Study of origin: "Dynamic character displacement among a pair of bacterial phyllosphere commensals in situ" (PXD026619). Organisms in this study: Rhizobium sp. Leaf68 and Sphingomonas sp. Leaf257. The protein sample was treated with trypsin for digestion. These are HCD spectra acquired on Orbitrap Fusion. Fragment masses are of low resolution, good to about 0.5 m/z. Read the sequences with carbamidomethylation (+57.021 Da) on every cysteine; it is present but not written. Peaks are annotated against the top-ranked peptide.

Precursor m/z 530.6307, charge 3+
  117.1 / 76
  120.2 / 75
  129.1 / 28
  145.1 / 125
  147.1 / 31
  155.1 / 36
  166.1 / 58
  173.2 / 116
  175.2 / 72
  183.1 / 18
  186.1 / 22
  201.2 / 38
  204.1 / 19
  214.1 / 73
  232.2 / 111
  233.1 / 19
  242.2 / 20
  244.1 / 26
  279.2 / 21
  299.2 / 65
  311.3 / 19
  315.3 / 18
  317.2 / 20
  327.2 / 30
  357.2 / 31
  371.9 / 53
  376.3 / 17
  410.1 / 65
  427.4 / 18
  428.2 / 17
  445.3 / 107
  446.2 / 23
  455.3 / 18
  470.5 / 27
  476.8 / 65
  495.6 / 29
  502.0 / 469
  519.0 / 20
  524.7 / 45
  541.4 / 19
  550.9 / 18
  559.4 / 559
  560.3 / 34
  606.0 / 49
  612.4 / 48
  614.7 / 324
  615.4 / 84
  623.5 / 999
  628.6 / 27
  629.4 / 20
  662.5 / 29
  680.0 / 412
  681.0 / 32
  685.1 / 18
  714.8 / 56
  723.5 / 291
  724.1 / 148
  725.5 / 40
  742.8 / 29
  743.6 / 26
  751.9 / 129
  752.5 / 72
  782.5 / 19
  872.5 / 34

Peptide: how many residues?
Residues: 14.

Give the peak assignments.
{"117.1": "a2", "120.2": "imm(F)", "145.1": "b2", "173.2": "b4++", "175.2": "y1", "214.1": "b3-H2O", "232.2": "b3", "327.2": "b4-H2O", "445.3": "y7++ or a5", "502.0": "y8++ or y13+++", "559.4": "y9++", "612.4": "y5-NH3", "623.5": "y10++", "680.0": "y11++", "723.5": "y12++", "725.5": "y6-NH3", "751.9": "y13++"}

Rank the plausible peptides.
* SGSLQDLFLNALRR [near certain, 99%]

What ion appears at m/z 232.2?
m/z 232.2 is labelled b3, which refers to the first 3 residues (SGS), charge 1+.

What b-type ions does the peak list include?
b2, b3 and b4.